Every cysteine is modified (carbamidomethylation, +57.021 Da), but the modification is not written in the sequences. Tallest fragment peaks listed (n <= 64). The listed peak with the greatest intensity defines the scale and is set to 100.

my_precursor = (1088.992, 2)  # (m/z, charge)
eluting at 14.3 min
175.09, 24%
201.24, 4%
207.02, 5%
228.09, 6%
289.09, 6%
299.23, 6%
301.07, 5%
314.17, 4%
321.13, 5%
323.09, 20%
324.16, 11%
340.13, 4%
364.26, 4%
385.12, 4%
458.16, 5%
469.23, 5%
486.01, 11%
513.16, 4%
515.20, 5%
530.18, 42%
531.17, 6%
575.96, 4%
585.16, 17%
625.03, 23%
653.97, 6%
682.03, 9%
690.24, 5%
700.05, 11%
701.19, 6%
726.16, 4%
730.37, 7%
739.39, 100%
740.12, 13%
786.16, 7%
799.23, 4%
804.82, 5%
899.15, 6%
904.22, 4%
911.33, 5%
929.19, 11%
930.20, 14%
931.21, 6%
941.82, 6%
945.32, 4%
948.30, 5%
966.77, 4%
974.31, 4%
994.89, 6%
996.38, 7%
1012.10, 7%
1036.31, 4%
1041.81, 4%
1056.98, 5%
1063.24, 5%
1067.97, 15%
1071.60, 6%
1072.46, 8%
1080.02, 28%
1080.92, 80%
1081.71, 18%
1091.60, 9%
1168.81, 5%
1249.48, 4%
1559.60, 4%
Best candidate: ANHYVN(deam)GGDFGNREDQINR
Conf.: strong, 95%
Cleavages seen: 10 of 18; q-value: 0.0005; Residues the ladder does not order: A1-N2, G7-D9, F10-N12, R13-D15, Q16-I17
Peak assignments: {"y1": 175.09, "y2": 289.09, "b3": 323.09, "y3-NH3": 385.12, "a4": 458.16, "b4-NH3": 469.23, "b4": 486.01, "y4-NH3": 513.16, "y4": 530.18, "y4 13C": 531.17, "b5": 585.16, "y10++": 625.03, "b6-H2O or y11++": 682.03, "b6": 700.05, "b6 13C": 701.19, "y13++": 739.39, "b7-NH3": 740.12, "a8": 786.16, "b9-H2O": 911.33, "b9": 929.19, "y7": 930.20, "y7 13C": 931.21, "y17++": 996.38, "parent-H2O++": 1080.02, "parent-NH3++": 1080.92}

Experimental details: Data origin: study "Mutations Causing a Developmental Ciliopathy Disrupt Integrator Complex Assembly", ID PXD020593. The study's record names Drosophila melanogaster and Homo sapiens. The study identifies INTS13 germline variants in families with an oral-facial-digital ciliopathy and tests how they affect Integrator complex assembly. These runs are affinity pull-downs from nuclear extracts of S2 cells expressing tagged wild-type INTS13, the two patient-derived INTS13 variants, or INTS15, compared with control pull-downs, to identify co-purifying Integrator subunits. Sample details: strain: S2. Proteins were digested with trypsin. Tandem mass spectra were obtained on Orbitrap Fusion. Fragment masses are of low resolution, good to about 0.5 m/z.